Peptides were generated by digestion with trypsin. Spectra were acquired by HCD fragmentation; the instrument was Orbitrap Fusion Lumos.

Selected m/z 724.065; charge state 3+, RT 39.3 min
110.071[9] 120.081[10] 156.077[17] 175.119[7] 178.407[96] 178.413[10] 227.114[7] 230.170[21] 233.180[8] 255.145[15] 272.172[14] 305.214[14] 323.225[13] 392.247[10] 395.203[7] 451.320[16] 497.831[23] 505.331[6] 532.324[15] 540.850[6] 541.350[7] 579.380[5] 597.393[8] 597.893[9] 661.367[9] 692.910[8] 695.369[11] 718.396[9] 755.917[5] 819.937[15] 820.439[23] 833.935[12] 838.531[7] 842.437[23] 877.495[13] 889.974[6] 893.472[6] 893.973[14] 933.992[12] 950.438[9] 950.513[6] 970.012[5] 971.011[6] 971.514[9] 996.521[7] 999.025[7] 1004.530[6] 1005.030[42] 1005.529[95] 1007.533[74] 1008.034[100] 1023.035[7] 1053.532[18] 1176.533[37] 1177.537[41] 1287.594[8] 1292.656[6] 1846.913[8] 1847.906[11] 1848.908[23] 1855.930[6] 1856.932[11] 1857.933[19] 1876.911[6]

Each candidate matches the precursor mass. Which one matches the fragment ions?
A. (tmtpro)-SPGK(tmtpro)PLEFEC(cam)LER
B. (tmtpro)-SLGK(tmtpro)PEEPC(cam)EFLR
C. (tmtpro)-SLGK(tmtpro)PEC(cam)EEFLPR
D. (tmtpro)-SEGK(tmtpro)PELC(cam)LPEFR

Candidate C.

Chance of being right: 99%
Fragment matches: 175.12 y1 +R | 272.17 y2 +P | 532.32 y4 +FL | 661.37 y5 +E | 950.44 y7 +C(cam)E | 1176.53 y9 +PE | 889.97 y12^2+ +LGK(tmtpro) | 392.25 b1 +(tmtpro)-S | 505.33 b2 +L | 497.83 b4^2+ +GK(tmtpro) | 819.94 b9^2+ | 893.47 b10^2+ +F | 255.15 y2-NH3 | 718.40 precursor-NH3^3+ | 120.08 imm(F) | 305.21 intact tag | 820.44 b9^2+ iso1 | 1177.54 y9 iso1